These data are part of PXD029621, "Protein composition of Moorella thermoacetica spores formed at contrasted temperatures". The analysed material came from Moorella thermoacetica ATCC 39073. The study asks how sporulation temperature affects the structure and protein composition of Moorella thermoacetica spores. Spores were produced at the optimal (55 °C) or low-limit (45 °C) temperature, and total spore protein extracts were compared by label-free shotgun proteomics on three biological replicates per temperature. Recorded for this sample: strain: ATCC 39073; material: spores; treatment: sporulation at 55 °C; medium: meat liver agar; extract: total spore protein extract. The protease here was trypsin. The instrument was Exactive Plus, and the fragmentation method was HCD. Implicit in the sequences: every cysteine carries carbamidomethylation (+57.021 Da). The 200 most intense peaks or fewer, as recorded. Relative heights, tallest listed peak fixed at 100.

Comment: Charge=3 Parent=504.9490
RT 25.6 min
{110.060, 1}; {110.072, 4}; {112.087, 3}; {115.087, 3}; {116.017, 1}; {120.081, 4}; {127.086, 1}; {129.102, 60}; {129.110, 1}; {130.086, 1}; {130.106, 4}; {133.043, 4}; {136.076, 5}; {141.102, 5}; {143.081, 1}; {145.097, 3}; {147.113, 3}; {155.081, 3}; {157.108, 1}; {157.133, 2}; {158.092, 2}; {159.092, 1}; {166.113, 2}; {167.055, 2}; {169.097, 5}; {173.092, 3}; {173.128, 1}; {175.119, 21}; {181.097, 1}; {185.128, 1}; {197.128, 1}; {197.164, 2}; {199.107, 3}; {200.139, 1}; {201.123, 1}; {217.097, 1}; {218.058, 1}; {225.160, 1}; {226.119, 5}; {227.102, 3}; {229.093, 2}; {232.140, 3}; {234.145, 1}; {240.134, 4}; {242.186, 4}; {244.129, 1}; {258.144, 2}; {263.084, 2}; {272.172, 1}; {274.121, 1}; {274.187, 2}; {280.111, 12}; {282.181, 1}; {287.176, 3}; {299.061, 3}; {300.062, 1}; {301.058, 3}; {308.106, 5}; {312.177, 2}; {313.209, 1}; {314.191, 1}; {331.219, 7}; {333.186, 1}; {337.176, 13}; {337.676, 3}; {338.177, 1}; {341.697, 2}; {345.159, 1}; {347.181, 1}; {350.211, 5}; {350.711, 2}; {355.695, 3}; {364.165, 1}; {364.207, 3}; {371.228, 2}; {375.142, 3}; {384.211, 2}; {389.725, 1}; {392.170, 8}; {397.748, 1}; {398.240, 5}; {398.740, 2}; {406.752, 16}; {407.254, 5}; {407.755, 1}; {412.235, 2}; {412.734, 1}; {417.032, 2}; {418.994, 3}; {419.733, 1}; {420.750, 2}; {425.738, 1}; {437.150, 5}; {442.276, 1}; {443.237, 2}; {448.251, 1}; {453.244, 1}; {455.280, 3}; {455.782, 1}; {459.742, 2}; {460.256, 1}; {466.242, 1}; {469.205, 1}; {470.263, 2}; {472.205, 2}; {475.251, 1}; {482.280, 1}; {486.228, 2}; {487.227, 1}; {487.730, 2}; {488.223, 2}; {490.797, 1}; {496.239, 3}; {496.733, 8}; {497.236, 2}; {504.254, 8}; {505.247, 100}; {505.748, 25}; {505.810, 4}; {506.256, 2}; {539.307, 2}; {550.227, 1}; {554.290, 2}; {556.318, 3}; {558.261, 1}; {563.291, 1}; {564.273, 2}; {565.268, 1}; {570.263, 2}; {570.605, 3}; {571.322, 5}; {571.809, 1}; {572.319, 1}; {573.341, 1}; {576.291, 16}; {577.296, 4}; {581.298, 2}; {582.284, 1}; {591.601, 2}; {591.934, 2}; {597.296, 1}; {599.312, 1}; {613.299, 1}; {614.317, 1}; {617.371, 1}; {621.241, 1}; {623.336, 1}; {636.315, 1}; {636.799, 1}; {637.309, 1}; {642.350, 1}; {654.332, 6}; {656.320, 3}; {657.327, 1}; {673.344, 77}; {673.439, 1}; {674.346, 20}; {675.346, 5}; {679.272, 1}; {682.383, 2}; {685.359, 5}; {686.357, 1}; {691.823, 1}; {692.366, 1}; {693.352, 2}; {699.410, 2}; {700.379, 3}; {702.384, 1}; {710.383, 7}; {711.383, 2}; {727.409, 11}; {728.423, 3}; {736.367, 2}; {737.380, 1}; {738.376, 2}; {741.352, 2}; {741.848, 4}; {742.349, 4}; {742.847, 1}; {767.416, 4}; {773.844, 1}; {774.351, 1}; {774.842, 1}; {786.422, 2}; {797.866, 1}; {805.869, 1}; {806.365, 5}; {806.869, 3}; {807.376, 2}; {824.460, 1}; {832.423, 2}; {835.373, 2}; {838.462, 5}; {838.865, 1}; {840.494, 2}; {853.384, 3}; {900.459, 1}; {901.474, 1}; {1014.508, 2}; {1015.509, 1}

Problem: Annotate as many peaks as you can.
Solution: 175.12 = y(1)+ +R, 232.14 = y(2)+ +G, 392.17 = y(3)+ +C, 576.29 = y(5)+ +AI, 673.34 = y(6)+ +P, 337.18 = y(6)++, 786.42 = y(7)+ +L, 1014.51 = y(9)+ +NN, 571.81 = y(10)++ +K, 700.38 = y(12)++ +KE, 242.19 = b(2)+ +IK, 371.23 = b(3)+ +E, 727.41 = b(6)+ +KNN, 364.21 = b(6)++, 840.49 = b(7)+ +L, 420.75 = b(7)++, 157.11 = y(1)-H2O+, 158.09 = y(1)-NH3+, 375.14 = y(3)-NH3+, 488.22 = y(4)-NH3+, 656.32 = y(6)-NH3+, 563.29 = y(10)-NH3++, 225.16 = b(2)-NH3+, 710.38 = b(6)-NH3+, 355.70 = b(6)-NH3++, 412.24 = b(7)-NH3++, 699.41 = a(6)+, 282.18 = int. LPA, 345.16 = int. AIC, 486.23 = int. EKNN, 112.09 = R-NH3 immonium, 133.04 = C(cam) immonium, 337.68 = y(6)++ M+1, 338.18 = y(6)++ M+2, 412.73 = b(7)-NH3++ M+1, 577.30 = y(5)+ M+1, 657.33 = y(6)-NH3+ M+1, 674.35 = y(6)+ M+1, 675.35 = y(6)+ M+2, 711.38 = b(6)-NH3+ M+1, 1015.51 = y(9)+ M+1

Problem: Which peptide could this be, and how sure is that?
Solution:
* IKEKNNLPAICGR (prob. 0.99)

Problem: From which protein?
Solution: Sulfide dehydrogenase (Flavoprotein) subunit SudA (Moth_1517, Q2RIB3), residues 78 to 90; number of other genes with the same peptide: 1.

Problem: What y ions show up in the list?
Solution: y1, y2, y3, y5, y6, y7, y9, y10 and y12.